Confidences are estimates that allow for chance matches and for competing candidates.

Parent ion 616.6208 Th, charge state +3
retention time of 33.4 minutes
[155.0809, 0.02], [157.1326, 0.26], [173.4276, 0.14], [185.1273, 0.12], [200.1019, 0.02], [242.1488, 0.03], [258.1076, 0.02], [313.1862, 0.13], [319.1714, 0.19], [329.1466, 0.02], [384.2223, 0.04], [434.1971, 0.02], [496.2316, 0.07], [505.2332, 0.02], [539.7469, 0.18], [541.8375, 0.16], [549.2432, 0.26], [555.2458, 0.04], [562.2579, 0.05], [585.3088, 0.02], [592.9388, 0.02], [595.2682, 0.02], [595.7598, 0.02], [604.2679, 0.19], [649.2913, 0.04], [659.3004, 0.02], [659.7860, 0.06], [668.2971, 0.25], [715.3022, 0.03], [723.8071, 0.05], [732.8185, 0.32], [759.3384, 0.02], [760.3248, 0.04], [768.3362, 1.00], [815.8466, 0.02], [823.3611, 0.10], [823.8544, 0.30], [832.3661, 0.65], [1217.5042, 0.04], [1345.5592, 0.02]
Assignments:
a2	157.1326
b2	185.1273
int. QA	200.1019
int. LQ	242.1488
int. EQ	258.1076
b3	313.1862
y3	319.1714
int. QAE	329.1466
b4	384.2223
y4	434.1971
y10 2+	496.2316
y5	505.2332
y11 2+	539.7469
y16 3+	555.2458
y6	562.2579
y17 3+	592.9388
y12-H2O 2+	595.2682
y12-NH3 2+	595.7598
y12 2+	604.2679
y7	649.2913
y13-NH3 2+	659.7860
y13 2+	668.2971
y14-H2O 2+	723.8071
y14 2+	732.8185
y15-H2O 2+	759.3384
y8-H2O	760.3248
y15 2+	768.3362
y16-H2O 2+	823.3611
y16-NH3 2+	823.8544
y16 2+	832.3661
Interpretation: ALQAEQESGRESGADSGR
Match probability: 99%
Formula: C71H118N26O32
Monoisotopic mass: 1846.8405 Da
Precursor error: +0.0 ppm
Share of listed intensity explained: 85%
Protein match: Dihydroorotate dehydrogenase B (NAD(+)), electron transfer subunit (pyrK, A0A3E2VMP1)
Position in protein: 126-143
Order not shown by the fragments: G9-E11, S16-R18

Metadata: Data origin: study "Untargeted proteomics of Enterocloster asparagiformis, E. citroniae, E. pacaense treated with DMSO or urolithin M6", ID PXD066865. Experimental condition: material: cell lysate; treatment: vehicle (DMSO); time: 4 h. Digest: trypsin. Source instrument: Orbitrap Fusion.